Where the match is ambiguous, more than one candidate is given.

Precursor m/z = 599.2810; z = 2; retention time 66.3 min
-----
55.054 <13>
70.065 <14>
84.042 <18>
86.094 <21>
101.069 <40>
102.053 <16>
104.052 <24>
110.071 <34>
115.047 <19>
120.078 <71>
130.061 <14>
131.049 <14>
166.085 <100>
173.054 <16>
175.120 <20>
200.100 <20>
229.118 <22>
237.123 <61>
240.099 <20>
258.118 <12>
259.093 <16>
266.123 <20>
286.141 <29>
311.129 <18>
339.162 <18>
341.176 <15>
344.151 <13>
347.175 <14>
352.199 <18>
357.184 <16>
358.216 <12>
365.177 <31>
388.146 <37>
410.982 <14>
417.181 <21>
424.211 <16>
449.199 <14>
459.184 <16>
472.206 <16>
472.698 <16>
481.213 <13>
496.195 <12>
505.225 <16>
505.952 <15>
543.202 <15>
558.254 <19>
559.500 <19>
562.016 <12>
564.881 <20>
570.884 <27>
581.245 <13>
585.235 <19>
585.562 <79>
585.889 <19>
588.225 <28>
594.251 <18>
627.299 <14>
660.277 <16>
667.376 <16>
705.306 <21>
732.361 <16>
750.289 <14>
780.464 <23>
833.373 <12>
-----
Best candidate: EEFAEVQQAF 99%
PTMs: none | Calculated monoisotopic mass: 1196.5350 Da | Precursor error: +10.4 ppm | Intensity explained: 27% | Bonds covered: 5 of 9 | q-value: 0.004 | Protein: Gas vesicle protein C (gvpC, Q02228) | Organism: Haloferax mediterranei | Measured neutral mass: 1196.547 Da | Residues whose order the peaks leave open: F3-V6
Ion assignments:
| m/z | ion |
|---|---|
| 101.069 | Imm-Q |
| 102.053 | a1 |
| 166.085 | y1 |
| 237.123 | y2 |
| 259.093 | b2 |
| 365.177 | y3 |
| 388.146 | b3-H2O |
| 459.184 | b4-H2O |
| 588.225 | b5-H2O |
| 705.306 | b6 |
| 833.373 | b7 |

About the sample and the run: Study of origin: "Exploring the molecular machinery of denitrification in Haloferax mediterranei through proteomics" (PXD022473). The analysed material came from Haloferax mediterranei ATCC 33500. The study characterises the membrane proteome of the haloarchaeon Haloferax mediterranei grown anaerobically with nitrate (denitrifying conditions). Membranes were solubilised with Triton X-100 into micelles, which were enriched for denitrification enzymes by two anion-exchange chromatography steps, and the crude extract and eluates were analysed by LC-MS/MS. Digest: trypsin. Ion dissociation was performed by CID.